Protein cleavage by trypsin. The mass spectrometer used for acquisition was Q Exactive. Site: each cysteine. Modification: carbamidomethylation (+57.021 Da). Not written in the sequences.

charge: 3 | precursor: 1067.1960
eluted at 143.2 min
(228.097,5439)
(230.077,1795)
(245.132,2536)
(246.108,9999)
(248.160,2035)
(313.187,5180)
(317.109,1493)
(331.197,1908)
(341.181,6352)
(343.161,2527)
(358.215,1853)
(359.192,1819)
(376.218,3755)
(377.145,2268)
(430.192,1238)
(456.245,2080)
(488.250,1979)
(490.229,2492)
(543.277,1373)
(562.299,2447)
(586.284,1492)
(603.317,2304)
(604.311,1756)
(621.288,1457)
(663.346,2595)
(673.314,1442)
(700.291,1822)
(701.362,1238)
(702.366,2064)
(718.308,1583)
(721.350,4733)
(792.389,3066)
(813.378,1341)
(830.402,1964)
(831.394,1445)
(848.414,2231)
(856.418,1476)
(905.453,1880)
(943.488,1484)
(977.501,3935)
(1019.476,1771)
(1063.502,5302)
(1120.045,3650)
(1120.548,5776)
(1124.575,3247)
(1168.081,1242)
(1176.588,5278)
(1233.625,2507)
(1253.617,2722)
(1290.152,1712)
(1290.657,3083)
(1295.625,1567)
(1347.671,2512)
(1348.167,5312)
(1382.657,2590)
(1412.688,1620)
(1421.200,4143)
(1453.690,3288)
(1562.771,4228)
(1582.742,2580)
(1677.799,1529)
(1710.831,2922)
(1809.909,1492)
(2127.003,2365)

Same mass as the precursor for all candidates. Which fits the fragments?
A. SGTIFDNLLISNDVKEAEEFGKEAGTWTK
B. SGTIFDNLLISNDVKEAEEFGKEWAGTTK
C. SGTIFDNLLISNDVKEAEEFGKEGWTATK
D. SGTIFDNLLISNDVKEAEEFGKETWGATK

Best fit: D

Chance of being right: 99%
Ion assignments: 248.160 y2; 376.218 y4; 562.299 y5; 663.346 y6; 792.389 y7; 977.501 y9; 1124.575 y10; 1253.617 y11; 1382.657 y12; 1453.690 y13; 1582.742 y14; 1710.831 y15; 1809.909 y16; 905.453 y16^2; 1063.502 y19^2; 1120.045 y20^2; 1176.588 y21^2; 1290.152 y23^2; 1347.671 y24^2; 1421.200 y25^2; 246.108 b3; 359.192 b4; 621.288 b6; 848.414 b8; 1412.688 b25^2; 1168.081 y21-NH3^2; 228.097 b3-H2O; 341.181 b4-H2O; 488.250 b5-H2O; 718.308 b7-NH3; 830.402 b8-H2O; 831.394 b8-NH3; 943.488 b9-H2O; 331.197 a4; 230.077 internal-DN; 317.109 internal-SND; 343.161 internal-DNL; 377.145 internal-FDN; 430.192 internal-ISND; 456.245 internal-DNLL; 490.229 internal-IFDN; 1120.548 y20^2 isotope; 1290.657 y23^2 isotope; 1348.167 y24^2 isotope